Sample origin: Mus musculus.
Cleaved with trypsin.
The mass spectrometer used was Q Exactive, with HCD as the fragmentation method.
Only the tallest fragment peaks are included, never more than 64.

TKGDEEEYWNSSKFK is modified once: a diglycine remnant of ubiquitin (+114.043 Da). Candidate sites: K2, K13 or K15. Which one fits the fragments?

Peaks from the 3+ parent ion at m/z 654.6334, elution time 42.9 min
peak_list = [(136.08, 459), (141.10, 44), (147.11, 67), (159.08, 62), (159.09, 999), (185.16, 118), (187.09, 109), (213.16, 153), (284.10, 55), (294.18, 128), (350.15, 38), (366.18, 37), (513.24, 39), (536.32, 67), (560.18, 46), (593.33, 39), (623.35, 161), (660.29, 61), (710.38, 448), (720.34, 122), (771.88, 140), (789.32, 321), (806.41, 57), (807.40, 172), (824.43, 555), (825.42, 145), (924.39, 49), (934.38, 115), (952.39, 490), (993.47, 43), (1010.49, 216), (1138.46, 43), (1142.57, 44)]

It sits on K13: TKGDEEEYWNSSK[GG]FK. y1 at 147.11 and y2 at 294.18: consistent with K13, not with K15. A fit to b7 at 789.32, y6 at 824.43 and b8 at 952.39 is obtained with K13 and not with K2.

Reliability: 0.99
Explained peaks:
* 136.08 = imm Y
* 147.11 = y1
* 159.09 = imm W
* 294.18 = y2
* 350.15 = internal-YW
* 513.24 = b5-H2O
* 536.32 = y3
* 623.35 = y4
* 660.29 = b6
* 710.38 = y5
* 789.32 = b7
* 806.41 = y6-H2O
* 807.40 = y6-NH3
* 824.43 = y6
* 924.39 = a8
* 934.38 = b8-H2O
* 952.39 = b8
* 993.47 = y7-NH3
* 1010.49 = y7
* 1138.46 = b9